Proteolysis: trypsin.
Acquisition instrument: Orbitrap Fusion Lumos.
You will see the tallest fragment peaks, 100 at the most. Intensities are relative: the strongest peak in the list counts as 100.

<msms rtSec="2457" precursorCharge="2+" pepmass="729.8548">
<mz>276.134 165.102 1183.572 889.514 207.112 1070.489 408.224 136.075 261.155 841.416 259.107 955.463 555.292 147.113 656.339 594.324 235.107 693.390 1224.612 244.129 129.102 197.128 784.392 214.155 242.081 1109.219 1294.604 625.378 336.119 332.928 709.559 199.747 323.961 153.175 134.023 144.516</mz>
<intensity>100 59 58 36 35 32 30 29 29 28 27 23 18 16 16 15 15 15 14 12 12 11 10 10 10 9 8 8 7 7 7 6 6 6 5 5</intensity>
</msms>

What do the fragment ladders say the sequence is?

Precursor (2+) at m/z 729.8548: neutral mass 1457.695 Da.

y series, C-terminal end first, starting from the mass of water plus a proton (19.018):
y1 147.113: +128.095 = K
y2 261.155: +114.042 = N
y3 408.224: +147.069 = F
y4 555.292: +147.068 = F
y5 656.339: +101.047 = T
y(n) 784.392: +128.053 = tentatively Q, or A + G, order unknown
y(n) 841.416: +57.024 = G
y(n) 955.463: +114.047 = N
y(n) 1070.489: +115.026 = D
y(n) 1183.572: +113.083 = L/I
Subtracting the last y ion from MH+: 275.13 = tentatively F + Q, or K + M(+15.99), order unknown

Result: [gap 275.13]LDNG[gap 128.053]TFFNK, incomplete where a mass is shown. I and L are not distinguished.

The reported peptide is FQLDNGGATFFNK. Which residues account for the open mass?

275.13: FQ, 275.127 by calculation
128.053: GA, 128.059 by calculation
Peptide mass: 1457.694 Da (calculated).

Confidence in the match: almost certain
Peak labels: 276.134 is b2; 1183.572 is y11; 1070.489 is y10; 408.224 is y3; 261.155 is y2; 841.416 is y8; 259.107 is b2-NH3; 955.463 is y9; 555.292 is y4; 147.113 is y1; 656.339 is y5; 244.129 is y2-NH3; 129.102 is y1-H2O; 784.392 is y7